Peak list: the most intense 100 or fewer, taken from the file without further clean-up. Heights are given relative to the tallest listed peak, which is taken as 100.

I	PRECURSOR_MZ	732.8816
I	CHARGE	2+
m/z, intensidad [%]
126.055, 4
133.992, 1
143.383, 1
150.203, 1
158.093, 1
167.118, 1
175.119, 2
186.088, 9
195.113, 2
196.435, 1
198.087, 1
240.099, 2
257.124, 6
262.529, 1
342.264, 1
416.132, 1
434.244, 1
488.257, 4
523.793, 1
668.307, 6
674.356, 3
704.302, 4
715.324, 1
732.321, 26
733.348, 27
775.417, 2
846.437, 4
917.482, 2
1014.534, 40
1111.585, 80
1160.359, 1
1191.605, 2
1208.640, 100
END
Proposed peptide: NAAPPPAATTAQAQR
Confidence: 0.99
Chemical formula: C61H101N21O21; Monoisotopic mass: 1463.7481 Da; Error: +0.4 ppm; Explained intensity: 75%; Bonds covered: 8 of 14; Protein match: Uncharacterized protein LOC113508696 (LOC113508696, A0A7E5X4Z5); Residues: 639-653; Organism: Trichoplusia ni; Precursor neutral mass: 1463.749 Da; Order taken from the database: N1-A2, A8-T9, T10-Q14
Peak identities:
158.093 → a2
167.118 → internal PP-CO
175.119 → y1
186.088 → b2
195.113 → internal PP
240.099 → b3-NH3
257.124 → b3
434.244 → internal PPPAA
674.356 → y6
846.437 → y8
917.482 → y9
1014.534 → y10
1111.585 → y11
1191.605 → y12-NH3
1208.640 → y12

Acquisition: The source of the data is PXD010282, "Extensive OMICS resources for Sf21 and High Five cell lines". The study covers Spodoptera frugiperda and Trichoplusia ni. The sample: strain: High Five; material: cells; extract: tryptic peptides, high pH reversed-phase prefractionated; method: MaxQuant Andromeda peak list, HCD FTMS. Protease: trypsin. Peaks come from MaxQuant's processed lists, in which most multiply charged fragments are given as 1+.